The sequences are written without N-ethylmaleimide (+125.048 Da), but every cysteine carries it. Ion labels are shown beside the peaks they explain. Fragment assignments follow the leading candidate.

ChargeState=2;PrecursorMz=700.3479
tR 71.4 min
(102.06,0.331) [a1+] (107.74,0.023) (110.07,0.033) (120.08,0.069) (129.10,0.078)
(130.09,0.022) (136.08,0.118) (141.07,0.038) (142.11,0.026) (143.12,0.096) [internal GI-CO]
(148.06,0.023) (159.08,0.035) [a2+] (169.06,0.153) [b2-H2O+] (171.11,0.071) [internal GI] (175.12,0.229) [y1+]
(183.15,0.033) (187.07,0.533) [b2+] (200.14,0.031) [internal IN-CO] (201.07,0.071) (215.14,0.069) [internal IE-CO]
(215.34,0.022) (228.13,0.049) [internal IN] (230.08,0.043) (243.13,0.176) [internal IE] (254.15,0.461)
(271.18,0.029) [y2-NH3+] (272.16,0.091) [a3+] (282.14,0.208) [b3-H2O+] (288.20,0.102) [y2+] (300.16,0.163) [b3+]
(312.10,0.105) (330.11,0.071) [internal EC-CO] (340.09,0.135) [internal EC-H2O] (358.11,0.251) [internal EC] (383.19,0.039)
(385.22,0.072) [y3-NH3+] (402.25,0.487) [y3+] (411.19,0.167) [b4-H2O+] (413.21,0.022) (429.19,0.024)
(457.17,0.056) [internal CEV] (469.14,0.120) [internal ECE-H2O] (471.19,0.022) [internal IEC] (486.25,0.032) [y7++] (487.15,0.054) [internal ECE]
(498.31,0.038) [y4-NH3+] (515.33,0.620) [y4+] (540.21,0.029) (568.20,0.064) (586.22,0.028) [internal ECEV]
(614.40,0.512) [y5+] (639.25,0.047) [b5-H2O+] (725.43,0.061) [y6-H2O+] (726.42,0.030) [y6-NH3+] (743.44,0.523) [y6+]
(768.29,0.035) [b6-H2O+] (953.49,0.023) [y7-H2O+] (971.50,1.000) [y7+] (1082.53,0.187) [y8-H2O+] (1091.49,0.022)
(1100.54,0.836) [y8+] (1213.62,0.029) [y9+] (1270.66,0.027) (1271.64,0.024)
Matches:
1. EGIECEVINLR, almost certain
Molecular formula: C59H98N16O21S | Precursor error: -0.0 ppm | Matched intensity: 85%

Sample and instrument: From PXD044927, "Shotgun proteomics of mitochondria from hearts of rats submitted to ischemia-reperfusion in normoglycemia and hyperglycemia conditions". organism=Rattus norvegicus. The sample: material: cardiac mitochondria; treatment: ex vivo ischemia-reperfusion; medium: hyperglycemic Krebs-Henseleit buffer. The digestion used trypsin. Run on Q Exactive HF.